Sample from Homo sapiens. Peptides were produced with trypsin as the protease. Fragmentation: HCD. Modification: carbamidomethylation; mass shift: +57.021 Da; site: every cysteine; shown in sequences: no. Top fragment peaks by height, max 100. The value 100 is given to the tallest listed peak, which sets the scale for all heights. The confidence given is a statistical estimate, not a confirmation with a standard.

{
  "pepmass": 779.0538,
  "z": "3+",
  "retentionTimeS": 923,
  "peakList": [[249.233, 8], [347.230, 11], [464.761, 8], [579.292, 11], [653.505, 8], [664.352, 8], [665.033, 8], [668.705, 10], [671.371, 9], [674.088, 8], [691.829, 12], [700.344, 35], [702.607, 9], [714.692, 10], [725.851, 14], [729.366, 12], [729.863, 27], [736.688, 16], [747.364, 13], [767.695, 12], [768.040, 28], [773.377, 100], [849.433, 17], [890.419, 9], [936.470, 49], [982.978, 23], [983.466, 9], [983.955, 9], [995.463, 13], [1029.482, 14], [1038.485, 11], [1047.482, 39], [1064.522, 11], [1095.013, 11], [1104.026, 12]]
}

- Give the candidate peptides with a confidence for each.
  KIEGKDEKNDNGASGQTSESIK
Est. probability: 99%

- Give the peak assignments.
  347.230 (y3), 464.761 (b8++), 579.292 (b10++), 664.352 (y6), 671.371 (b6), 691.829 (b13-NH3++), 700.344 (b13++), 773.377 (prec-NH3+++), 849.433 (y8), 890.419 (y17++), 936.470 (y9), 982.978 (y19++), 1029.482 (b20-H2O++), 1038.485 (b20++), 1047.482 (y20++), 1064.522 (y11), 1095.013 (b21++), 1104.026 (y21++)

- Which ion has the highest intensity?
  m/z 773.377 is identified as prec-NH3+++, representing the whole peptide after loss of ammonia.

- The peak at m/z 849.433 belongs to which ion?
  m/z 849.433: y8, the last 8 residues (GQTSESIK), charge 1+.

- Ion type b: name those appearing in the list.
  b6, b8, b10, b13, b20 and b21.

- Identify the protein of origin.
  SAFB-like transcription modulator (SLTM, Q9NWH9), residues 520 to 541.